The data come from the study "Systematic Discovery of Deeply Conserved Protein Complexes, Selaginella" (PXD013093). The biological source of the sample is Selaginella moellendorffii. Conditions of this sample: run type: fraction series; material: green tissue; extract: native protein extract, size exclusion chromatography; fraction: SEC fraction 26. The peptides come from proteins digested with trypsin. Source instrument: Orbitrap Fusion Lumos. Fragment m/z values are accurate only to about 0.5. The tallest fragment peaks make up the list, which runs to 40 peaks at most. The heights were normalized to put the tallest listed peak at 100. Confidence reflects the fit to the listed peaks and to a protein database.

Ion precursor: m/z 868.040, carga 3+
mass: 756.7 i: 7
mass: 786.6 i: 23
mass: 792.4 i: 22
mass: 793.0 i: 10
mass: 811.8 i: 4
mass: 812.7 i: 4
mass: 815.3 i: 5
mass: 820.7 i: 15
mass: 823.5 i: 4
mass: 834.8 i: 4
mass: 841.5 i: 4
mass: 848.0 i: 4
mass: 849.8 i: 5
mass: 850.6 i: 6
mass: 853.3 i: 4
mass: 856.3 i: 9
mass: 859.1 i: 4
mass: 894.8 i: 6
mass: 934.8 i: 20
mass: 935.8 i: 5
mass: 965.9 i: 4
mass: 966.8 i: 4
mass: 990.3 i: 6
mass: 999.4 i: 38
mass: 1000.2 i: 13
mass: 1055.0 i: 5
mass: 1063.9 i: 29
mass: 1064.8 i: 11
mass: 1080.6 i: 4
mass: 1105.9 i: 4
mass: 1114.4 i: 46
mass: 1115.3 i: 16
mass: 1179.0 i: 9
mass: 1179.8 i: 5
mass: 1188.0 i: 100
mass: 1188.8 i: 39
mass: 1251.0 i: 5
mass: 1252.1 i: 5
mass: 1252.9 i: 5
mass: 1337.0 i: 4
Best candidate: VEFTEEEVQMFYEEGDVDHNR
Chance of being right: 90%
Other possibilities: nothing close
Chemical formula: C112H160N28O42S; Bond coverage: 5 of 20; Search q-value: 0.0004; Protein: EF-hand domain-containing protein (SELMODRAFT_429138, D8T566); Protein positions: 95-115; Organism: Selaginella moellendorffii
Fragment matches:
y13(2+): 820.7
y15(2+): 934.8
y16(2+): 999.4
y18(2+): 1114.4
y19(3+): 792.4